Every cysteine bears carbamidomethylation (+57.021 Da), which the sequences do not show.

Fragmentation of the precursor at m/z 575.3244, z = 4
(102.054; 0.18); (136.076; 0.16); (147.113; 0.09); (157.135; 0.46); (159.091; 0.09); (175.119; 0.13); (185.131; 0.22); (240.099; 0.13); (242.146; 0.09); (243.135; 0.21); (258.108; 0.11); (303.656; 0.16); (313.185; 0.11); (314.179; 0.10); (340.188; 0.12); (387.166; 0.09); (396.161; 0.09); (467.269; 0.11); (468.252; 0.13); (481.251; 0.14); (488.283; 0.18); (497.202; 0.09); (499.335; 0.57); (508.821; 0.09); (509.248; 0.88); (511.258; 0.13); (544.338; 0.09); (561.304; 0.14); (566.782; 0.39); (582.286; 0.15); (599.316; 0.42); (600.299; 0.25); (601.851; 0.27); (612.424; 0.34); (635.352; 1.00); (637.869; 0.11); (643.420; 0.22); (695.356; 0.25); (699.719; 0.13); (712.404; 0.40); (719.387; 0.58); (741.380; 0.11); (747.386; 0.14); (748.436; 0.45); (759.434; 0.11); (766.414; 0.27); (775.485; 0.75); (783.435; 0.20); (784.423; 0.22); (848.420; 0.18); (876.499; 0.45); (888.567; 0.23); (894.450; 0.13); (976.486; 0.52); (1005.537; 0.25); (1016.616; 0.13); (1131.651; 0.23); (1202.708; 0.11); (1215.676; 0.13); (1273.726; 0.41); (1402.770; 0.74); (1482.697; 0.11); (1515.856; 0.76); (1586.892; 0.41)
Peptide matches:
  AIQTANIALEAADQLYIPVKR (very high, 99%)
Matched intensity: 48%
Measured neutral mass: 2297.268 Da
Peaks accounted for: 102.054 -> Imm-E, 136.076 -> Imm-Y, 157.135 -> a2, 175.119 -> y1, 185.131 -> b2, 243.135 -> internal-LE, 258.108 -> internal-AAD, 313.185 -> b3, 468.252 -> b5-NH3, 499.335 -> y4, 508.821 -> y8++, 582.286 -> b6-NH3, 599.316 -> b6, 601.851 -> y10++, 612.424 -> y5, 712.404 -> b7, 766.414 -> b8-NH3, 775.485 -> y6, 783.435 -> b8, 888.567 -> y7, 1016.616 -> y8, 1131.651 -> y9, 1273.726 -> y11, 1402.770 -> y12, 1515.856 -> y13, 1586.892 -> y14
Probable co-eluting peptide: HSGNIPLEQIFEIAR [z=3] - 396.161 -> b4, 488.283 -> y4, 509.248 -> b5, 635.352 -> y5, 719.387 -> b7, 748.436 -> y6, 876.499 -> y7, 976.486 -> b9, 1005.537 -> y8, 1215.676 -> y10

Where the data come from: Recorded for this sample: organism: Schwanniomyces etchellsii; strain: CECT 11406; material: yeast cells. The peptides result from digestion with trypsin. Note that the instrument was TripleTOF 6600+.